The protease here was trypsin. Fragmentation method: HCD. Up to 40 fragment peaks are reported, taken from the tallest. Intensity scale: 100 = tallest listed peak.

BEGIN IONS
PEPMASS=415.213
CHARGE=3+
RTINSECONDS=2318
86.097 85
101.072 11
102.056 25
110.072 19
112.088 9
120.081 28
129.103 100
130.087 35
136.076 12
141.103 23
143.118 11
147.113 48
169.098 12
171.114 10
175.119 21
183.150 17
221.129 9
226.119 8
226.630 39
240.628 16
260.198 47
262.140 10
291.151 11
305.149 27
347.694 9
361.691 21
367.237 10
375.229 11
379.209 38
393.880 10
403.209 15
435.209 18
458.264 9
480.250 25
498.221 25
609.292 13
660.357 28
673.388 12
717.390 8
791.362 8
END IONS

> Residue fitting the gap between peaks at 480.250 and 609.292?
A gap of 129.042 fits glutamate (E), residue mass 129.043.

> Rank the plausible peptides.
RWHELM[Oxidation]LDK (prob. 99%)

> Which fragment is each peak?
147.113 y1 +K, 262.140 y2 +D, 375.229 y3 +L, 480.250 b3 +RWH, 240.628 b3(2+), 609.292 b4 +E, 305.149 b4(2+), 361.691 b5(2+) +L, 435.209 b6(2+) +M[Oxidation], 129.103 y1-H2O, 130.087 y1-NH3, 458.264 y4-CH4SO, 393.880 parent-CH4SO(3+), 86.097 imm L/I, 102.056 imm E, 110.072 imm H, 112.088 imm R-NH3